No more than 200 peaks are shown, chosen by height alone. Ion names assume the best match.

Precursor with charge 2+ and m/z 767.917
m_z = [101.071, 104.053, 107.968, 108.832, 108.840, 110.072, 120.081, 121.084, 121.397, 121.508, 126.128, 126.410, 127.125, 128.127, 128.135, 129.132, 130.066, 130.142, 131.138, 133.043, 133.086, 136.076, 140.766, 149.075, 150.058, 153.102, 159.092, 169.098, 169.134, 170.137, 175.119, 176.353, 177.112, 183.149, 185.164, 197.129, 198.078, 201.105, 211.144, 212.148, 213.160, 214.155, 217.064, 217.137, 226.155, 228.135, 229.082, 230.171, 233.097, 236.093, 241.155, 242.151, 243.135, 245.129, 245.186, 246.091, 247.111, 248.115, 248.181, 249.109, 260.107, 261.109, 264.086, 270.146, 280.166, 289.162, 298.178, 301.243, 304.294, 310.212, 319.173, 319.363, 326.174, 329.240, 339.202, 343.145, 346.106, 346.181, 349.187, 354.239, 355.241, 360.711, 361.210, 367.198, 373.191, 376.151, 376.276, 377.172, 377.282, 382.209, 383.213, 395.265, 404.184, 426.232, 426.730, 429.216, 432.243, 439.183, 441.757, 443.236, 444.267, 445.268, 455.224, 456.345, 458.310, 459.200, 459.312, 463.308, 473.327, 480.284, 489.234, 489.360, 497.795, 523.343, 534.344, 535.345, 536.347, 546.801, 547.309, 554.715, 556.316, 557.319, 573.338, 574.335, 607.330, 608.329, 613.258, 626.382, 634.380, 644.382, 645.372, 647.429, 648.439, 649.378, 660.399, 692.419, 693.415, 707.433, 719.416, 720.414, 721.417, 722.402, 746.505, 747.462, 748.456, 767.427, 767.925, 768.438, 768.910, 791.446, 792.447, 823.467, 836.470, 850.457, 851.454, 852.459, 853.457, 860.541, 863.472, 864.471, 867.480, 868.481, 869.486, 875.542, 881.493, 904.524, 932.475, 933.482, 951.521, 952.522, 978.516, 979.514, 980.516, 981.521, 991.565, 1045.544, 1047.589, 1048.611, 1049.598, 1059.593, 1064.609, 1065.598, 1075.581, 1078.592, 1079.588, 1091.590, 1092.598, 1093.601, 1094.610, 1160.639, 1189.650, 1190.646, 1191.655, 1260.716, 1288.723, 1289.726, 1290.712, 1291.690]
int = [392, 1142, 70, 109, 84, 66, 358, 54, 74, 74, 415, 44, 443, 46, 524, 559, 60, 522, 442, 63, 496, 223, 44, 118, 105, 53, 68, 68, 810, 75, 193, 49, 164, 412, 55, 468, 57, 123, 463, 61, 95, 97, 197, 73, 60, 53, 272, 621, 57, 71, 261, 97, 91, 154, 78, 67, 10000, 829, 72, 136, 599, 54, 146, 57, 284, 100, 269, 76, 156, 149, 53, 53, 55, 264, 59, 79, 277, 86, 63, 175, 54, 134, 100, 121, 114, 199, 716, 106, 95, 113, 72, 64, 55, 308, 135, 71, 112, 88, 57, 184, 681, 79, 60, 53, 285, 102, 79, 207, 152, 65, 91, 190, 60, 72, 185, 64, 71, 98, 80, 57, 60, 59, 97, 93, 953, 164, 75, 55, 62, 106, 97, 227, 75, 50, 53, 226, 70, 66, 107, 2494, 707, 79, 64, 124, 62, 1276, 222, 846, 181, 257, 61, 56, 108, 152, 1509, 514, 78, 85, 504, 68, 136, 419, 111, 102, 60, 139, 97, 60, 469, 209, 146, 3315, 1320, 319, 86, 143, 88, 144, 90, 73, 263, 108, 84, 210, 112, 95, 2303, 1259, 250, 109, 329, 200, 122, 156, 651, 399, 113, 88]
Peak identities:
- 150.058: y1 +M
- 247.111: y2 +P
- 346.181: y3 +V
- 443.236: y4 +P
- 556.316: y5 +L
- 329.240: b1 +[TMT6plex]-V
- 444.267: b2 +D
- 607.330: b3 +Y
- 720.414: b4 +I
- 851.454: b5 +M
- 979.514: b6 +Q
- 1092.598: b7 +L
- 1189.650: b8 +P
- 1288.723: b9 +V
- 1075.581: b7-NH3
- 301.243: a1
- 692.419: a4
- 951.521: a6
- 1064.609: a7
- 169.134: int. PV-CO
- 183.149: int. LP-CO
- 197.129: int. PV
- 211.144: int. LP
- 214.155: int. QL-CO
- 242.151: int. QL
- 260.107: int. MQ
- 310.212: int. LPV
- 339.202: int. QLP
- 373.191: int. IMQ
- 101.071: Q immonium
- 104.053: M immonium
- 136.076: Y immonium
- 230.171: whole tag
- 126.128: tag reporter
- 127.125: tag reporter
- 128.127: tag reporter
- 128.135: tag reporter
- 129.132: tag reporter
- 130.142: tag reporter
- 131.138: tag reporter
- 170.137: int. PV-CO iso1
- 212.148: int. LP iso1
- 248.115: y2 iso1
- 261.109: int. MQ iso1
- 445.268: b2 iso1
- 608.329: b3 iso1
- 721.417: b4 iso1
- 852.459: b5 iso1
- 853.457: b5 iso2
- 952.522: a6 iso1
- 980.516: b6 iso1
- 981.521: b6 iso2
- 1093.601: b7 iso1
- 1094.610: b7 iso2
- 1190.646: b8 iso1
- 1191.655: b8 iso2
- 1289.726: b9 iso1
What it could be: {"[TMT6plex]-VDYIMQLPVPM": "secure"}
Chemical formula: C68[13C]4H116N13[15N]O18S2
Calculated mass: 1533.8138 Da
Intensity explained: 67%
Bonds covered: 10 of 10
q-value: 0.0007
Observed mass: 1533.819 Da
Peptide ends: one end was not made by the enzyme
Stretches of unproven order: none

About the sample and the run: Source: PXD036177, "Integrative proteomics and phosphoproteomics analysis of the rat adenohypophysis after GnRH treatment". Sample source (organism): Rattus norvegicus. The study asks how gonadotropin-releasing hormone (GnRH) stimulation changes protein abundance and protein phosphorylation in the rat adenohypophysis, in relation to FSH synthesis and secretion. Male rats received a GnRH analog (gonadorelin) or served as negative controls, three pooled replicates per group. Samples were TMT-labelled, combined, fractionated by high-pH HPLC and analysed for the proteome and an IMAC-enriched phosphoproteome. Sample details: material: adenohypophysis; multiplexed conditions: negative control and GnRH (gonadorelin) treated. Digestion was done with trypsin. Mass spectrometer Q Exactive HF, fragmentation HCD.